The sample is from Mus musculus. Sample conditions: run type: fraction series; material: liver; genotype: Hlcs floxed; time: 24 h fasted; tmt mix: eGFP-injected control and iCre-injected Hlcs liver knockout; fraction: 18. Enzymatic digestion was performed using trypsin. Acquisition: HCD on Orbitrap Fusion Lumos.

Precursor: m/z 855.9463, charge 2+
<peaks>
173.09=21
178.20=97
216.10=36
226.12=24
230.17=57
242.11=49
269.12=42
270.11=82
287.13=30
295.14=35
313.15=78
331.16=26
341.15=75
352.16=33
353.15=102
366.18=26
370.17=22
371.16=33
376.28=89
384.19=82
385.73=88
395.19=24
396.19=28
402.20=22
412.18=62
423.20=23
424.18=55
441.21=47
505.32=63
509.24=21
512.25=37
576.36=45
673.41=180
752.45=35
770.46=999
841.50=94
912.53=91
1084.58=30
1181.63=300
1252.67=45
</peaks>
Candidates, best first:
#1 QSATAAPGDAAPPAEK(+229.16) [0.99]
Modifications: a TMT 6/10/11-plex tag on K16
Molecular formula: C70[13C]4H120N19[15N]O26
Mass error: -0.4 ppm
Intensity explained: 78%
Cleavages seen: 12 of 15
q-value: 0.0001
Taxon: Mus musculus
Observed mass: 1709.878 Da
Explained peaks:
y1 +K(+229.16): 376.28
y2 +E: 505.32
y3 +A: 576.36
y4 +P: 673.41
y5 +P: 770.46
y6 +A: 841.50
y7 +A: 912.53
y9 +GD: 1084.58
y10 +P: 1181.63
y11 +A: 1252.67
b2 +QS: 216.10
b3 +A: 287.13
y5-18: 752.45
b3-18: 269.12
b3-17: 270.11
b4-18: 370.17
b4-17: 371.16
b5-18: 441.21
b6-18: 512.25
internal AT: 173.09
internal APG: 226.12
internal SATA: 331.16
internal APGD: 341.15
internal PPAE: 395.19
internal PGDAA: 412.18
internal PGDAAP: 509.24
tag ion: 230.17